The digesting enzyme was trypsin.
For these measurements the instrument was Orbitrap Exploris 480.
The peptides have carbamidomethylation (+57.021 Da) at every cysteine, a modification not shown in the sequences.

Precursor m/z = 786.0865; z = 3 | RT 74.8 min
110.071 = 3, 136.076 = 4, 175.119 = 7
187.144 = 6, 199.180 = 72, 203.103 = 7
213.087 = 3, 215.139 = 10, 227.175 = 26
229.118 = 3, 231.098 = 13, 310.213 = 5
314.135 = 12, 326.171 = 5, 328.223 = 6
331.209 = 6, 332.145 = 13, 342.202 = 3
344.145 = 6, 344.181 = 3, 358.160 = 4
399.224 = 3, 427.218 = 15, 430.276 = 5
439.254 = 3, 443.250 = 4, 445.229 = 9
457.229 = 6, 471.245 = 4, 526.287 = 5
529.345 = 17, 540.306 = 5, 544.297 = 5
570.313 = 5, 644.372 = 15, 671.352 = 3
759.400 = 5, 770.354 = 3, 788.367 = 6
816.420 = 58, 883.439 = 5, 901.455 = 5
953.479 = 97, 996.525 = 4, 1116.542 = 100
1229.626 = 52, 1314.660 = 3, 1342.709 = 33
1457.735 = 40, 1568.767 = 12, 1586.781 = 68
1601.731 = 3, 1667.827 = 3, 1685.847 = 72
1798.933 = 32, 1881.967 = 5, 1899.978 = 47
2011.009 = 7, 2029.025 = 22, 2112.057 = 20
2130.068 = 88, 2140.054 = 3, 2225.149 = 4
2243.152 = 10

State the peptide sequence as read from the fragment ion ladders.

Since the precursor at m/z 786.0865 has charge 3+, its neutral mass is 2355.238 Da.

The y ladder begins at 19.018 (water plus a proton) and is read from the C-terminus:
y1 175.119: +156.101 = R
y? 331.209: +156.090 = a gap that may be R, or G + V (this step gives no order)
y? 430.276: +99.067 = V
y? 529.345: +99.069 = V
y? 644.372: +115.027 = D
y? 759.400: +115.028 = D
y? 816.420: +57.020 = G
y? 953.479: +137.059 = H
y? 1116.542: +163.063 = Y
y? 1229.626: +113.084 = L/I
y? 1342.709: +113.083 = L/I
y? 1457.735: +115.026 = D
y? 1586.781: +129.046 = E
y? 1685.847: +99.066 = V
y? 1798.933: +113.086 = L/I
y? 1899.978: +101.045 = T
y? 2029.025: +129.047 = E
y? 2130.068: +101.043 = T
y? 2243.152: +113.084 = L/I
Mass difference, last y ion to MH+: 113.09 = L/I

b ions, from the N-terminus, starting at a proton (1.007):
b2 227.175: +226.168 = perhaps L/I + L/I
b3 328.223: +101.048 = T

Reading, N- to C-terminus: LLTETLVEDLLYHGDDVV[156.090]R (unresolved stretches are given as masses). Any L could be I.

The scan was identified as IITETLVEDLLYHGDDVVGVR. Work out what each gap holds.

156.090 = GV (calculated 156.090)
The peptide's calculated mass is 2355.232 Da.

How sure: 99%
Assignments: 110.071 is imm(H), 136.076 is imm(Y), 175.119 is y(1), 187.144 is internal IT-CO, 199.180 is a(2), 203.103 is internal TE-CO, 213.087 is internal TE-H2O, 215.139 is internal IT, 227.175 is b(2), 229.118 is internal VE, 231.098 is internal TE, 310.213 is b(3)-H2O, 314.135 is internal TET-H2O, 326.171 is internal ITE-H2O, 328.223 is b(3), 331.209 is y(3), 332.145 is internal TET, 342.202 is internal LVE, 344.145 is internal VED, 344.181 is internal ITE, 358.160 is internal EDL, 430.276 is y(4), 439.254 is b(4)-H2O, 443.250 is internal ETLV, 445.229 is internal ITET, 457.229 is internal LVED, 471.245 is internal EDLL, 529.345 is y(5), 540.306 is b(5)-H2O, 644.372 is y(6), 759.400 is y(7), 816.420 is y(8), 953.479 is y(9), 996.525 is b(9)-H2O, 1116.542 is y(10), 1229.626 is y(11), 1342.709 is y(12), 1457.735 is y(13), 1568.767 is y(14)-H2O, 1586.781 is y(14), 1667.827 is y(15)-H2O, 1685.847 is y(15), 1798.933 is y(16), 1881.967 is y(17)-H2O, 1899.978 is y(17), 2011.009 is y(18)-H2O, 2029.025 is y(18), 2112.057 is y(19)-H2O, 2130.068 is y(19), 2225.149 is y(20)-H2O, 2243.152 is y(20)